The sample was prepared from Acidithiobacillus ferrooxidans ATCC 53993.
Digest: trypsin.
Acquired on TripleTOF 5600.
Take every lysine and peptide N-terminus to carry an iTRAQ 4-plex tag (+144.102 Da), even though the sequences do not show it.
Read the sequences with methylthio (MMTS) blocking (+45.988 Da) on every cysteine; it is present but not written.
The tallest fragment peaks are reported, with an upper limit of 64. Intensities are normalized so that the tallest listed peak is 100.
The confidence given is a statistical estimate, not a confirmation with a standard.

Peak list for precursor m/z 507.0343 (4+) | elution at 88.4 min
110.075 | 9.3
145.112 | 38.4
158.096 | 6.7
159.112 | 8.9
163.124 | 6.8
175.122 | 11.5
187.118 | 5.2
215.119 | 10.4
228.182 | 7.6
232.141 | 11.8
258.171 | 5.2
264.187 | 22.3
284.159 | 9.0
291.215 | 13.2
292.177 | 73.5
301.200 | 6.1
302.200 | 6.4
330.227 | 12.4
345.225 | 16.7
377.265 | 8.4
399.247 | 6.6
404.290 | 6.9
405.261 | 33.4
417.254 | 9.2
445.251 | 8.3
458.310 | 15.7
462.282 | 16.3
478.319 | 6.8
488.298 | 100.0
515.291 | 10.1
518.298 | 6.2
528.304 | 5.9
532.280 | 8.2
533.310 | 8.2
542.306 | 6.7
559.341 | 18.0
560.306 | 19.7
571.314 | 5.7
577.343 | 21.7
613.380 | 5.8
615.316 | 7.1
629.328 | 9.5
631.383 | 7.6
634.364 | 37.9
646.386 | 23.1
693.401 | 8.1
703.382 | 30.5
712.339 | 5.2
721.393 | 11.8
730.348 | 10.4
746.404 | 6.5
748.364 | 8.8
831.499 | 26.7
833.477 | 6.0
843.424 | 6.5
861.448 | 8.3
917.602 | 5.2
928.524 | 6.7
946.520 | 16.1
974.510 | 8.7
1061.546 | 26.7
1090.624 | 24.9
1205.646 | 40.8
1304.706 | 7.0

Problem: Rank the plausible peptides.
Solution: FITAGSVDDGKSTLIGR
Confidence: firm, 99%

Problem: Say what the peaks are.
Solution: y8++ at 488.298, b1 at 292.177, y10 at 1205.646, b5 at 634.364, b2 at 405.261, b6-H2O at 703.382, y9 at 1090.624, y6 at 646.386, a1 at 264.187, b4 at 577.343, b4-H2O at 559.341, y3 at 345.225, y4 at 458.310, int(GK) at 330.227, y2 at 232.141, b6 at 721.393, y1 at 175.122, int(GKS) at 417.254, a2 at 377.265, int(DGK) at 445.251, int(DGKS) at 532.280, a6 at 693.401, y11 at 1304.706, a3 at 478.319, int(GKS-H2O) at 399.247

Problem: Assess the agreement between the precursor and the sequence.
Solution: m/z (calc) = 507.0359; error = -3.2 ppm.

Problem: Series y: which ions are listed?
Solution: y1, y2, y3, y4, y6, y8, y9, y10 and y11.